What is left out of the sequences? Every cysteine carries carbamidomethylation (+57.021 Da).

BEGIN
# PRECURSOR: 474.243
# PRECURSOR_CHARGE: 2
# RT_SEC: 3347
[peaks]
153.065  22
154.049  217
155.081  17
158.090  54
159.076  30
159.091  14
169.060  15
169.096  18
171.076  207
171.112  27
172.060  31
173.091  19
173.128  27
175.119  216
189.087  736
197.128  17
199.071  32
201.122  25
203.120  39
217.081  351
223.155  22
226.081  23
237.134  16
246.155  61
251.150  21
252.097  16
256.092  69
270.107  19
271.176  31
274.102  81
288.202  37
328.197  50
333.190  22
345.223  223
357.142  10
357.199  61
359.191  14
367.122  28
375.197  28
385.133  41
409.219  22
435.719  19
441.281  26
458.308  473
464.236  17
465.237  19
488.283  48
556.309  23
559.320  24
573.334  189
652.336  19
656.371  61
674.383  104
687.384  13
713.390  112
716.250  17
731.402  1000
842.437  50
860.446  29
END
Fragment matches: 175.119: y1, 288.202: y2, 345.223: y3, 458.308: y4, 573.334: y5, 674.383: y6, 731.402: y7, 860.446: y8, 217.081: b2, 274.102: b3, 158.090: y1-NH3, 271.176: y2-NH3, 328.197: y3-NH3, 441.281: y4-NH3, 556.309: y5-NH3, 656.371: y6-H2O, 713.390: y7-H2O, 357.199: y7-H2O++, 842.437: y8-H2O, 199.071: b2-H2O, 256.092: b3-H2O, 357.142: b4-H2O, 189.087: a2, 465.237: parent-H2O++, 159.076: internal GT, 171.112: internal LG
Top candidate: SEGTDLGLR, high
Modifications: none
Molecular formula: C38H66N12O16
Calculated monoisotopic mass: 946.4720 Da
Explained intensity: 78%
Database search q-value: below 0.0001
Protein's organism: Ruegeria pomeroyi
Stretches of unproven order: none
Likely interfering peptide: ATVHIKDPALEAR/3 at m/z 474.27, with 173.091: b2, 246.155: y2, 375.197: y3, 409.219: b4, 488.283: y4, 559.320: y5

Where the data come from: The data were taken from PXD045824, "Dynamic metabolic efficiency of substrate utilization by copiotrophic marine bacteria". The study covers Alteromonas macleodii and Ruegeria pomeroyi DSS-3. For digestion, trypsin was used. Note that the instrument was Orbitrap Fusion.